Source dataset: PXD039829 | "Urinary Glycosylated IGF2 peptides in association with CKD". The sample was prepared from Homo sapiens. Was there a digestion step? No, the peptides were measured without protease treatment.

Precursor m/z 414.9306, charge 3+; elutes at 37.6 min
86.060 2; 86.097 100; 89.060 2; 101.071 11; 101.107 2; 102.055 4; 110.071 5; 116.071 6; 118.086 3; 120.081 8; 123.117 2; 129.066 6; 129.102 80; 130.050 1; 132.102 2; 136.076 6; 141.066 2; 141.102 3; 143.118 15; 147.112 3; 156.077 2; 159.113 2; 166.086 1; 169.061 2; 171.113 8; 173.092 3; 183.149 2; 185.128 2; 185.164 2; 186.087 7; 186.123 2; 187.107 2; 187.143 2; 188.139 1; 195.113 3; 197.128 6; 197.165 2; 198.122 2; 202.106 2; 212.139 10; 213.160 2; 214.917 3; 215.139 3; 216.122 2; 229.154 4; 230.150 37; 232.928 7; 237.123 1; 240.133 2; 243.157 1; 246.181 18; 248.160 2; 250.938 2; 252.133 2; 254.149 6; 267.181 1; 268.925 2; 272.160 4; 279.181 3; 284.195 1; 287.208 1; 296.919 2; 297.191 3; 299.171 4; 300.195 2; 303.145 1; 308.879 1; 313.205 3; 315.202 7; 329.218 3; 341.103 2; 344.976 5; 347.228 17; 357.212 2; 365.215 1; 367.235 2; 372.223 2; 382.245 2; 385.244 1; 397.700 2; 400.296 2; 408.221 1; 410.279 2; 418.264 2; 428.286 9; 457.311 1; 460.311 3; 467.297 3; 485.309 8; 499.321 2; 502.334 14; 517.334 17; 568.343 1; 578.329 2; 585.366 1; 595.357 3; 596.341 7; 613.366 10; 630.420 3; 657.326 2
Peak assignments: 118.086 = y1 +V, 246.181 = y2 +K, 347.228 = y3 +T, 460.311 = y4 +I, 517.334 = y5 +G, 630.420 = y6 +L, 315.202 = b3 +KSV, 428.286 = b4 +L, 485.309 = b5 +G, 243.157 = b5++, 613.366 = b6 +Q, 229.154 = y2-NH3, 329.218 = y3-H2O, 499.321 = y5-H2O, 198.122 = b2-H2O, 297.191 = b3-H2O, 410.279 = b4-H2O, 467.297 = b5-H2O, 595.357 = b6-H2O, 596.341 = b6-NH3, 101.107 = a1, 188.139 = a2, 287.208 = a3, 457.311 = a5, 254.149 = internal GIT-H2O, 272.160 = internal GIT, 284.195 = internal LGI, 299.171 = internal LGQ, 357.212 = internal SVLG, 385.244 = internal LGIT, 86.097 = imm(L/I), 101.071 = imm(Q)
Shortlist:
1. KSVLGQLGITKV (confidence 0.99)
PTMs: none
Formula: C56H103N15O16
Share of listed intensity explained: 45%
Cleavages seen: 9 of 11
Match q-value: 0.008
Taxon: Homo sapiens
Residues the ladder does not order: K1-V3